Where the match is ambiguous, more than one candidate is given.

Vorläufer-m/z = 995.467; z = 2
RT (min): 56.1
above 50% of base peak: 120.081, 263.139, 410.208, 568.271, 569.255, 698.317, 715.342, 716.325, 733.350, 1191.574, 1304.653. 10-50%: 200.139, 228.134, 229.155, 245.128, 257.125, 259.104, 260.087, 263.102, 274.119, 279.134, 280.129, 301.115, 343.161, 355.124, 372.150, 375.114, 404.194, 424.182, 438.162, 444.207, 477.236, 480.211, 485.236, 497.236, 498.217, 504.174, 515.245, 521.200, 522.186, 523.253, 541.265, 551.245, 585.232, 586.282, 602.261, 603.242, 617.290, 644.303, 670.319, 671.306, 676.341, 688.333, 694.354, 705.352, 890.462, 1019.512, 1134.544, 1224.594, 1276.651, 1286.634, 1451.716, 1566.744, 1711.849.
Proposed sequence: NLDLTHPVEDGIFDSGNF
How sure: firm
Explained intensity: 35% | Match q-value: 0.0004 | Organism: Homo sapiens | Measured neutral mass: 1988.919 Da
Peaks accounted for: b12 at 1304.653 | imm. F at 120.081 | b11 at 1191.574 | b6 at 694.354 | b13 at 1451.716 | y2-NH3 at 263.102 | a12 at 1276.651 | b14 at 1566.744 | y2 at 280.129 | a2 at 200.139 | b2 at 228.134 | b10 at 1134.544 | b3 at 343.161 | y5-H2O at 521.200 | b6-H2O at 676.341 | internal-PVEDG at 498.217 | y5-NH3 at 522.186 | internal-SGN at 259.104 | b9 at 1019.512 | b12-H2O at 1286.634 | internal-DSG at 260.087 | y4 at 424.182

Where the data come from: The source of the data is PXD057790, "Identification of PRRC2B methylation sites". Sample organism: Homo sapiens. The sample: strain: HEK 293T; extract: chymotrypsin digest. enzyme=chymotrypsin. The spectra come from Q Exactive, and fragmentation was by HCD.